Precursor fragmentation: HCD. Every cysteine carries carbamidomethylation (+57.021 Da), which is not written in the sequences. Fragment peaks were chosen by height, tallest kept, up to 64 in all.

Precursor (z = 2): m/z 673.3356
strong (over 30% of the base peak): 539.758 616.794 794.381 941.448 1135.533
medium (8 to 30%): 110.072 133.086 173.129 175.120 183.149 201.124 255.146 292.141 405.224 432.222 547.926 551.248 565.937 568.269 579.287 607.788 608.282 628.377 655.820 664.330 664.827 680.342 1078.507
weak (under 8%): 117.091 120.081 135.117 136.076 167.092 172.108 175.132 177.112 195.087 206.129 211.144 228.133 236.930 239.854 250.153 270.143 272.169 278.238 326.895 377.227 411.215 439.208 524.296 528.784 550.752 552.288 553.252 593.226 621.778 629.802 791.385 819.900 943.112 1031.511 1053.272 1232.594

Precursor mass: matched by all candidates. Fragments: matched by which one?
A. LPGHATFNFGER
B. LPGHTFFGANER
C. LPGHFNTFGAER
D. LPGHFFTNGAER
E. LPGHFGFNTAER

It's C: LPGHFNTFGAER. The b and y ion matches total 10 for A, 10 for B, 15 for C, 13 for D and 12 for E.

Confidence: 0.99
Assignments:
y1: 175.120
y4: 432.222
y5: 579.287
y6: 680.342
y7: 794.381
y8: 941.448
y9: 1078.507
y9++: 539.758
y10: 1135.533
y10++: 568.269
y11: 1232.594
y11++: 616.794
b2: 211.144
b4: 405.224
b5: 552.288
y11-H2O++: 607.788
y11-NH3++: 608.282
b3-H2O: 250.153
a2: 183.149
a4: 377.227
a5: 524.296
precursor-H2O++: 664.330
precursor-NH3++: 664.827
int GH-CO: 167.092
int GH: 195.087
int PGH: 292.141
int PGHF: 439.208
int PGHFN: 553.252
imm(H): 110.072
imm(F): 120.081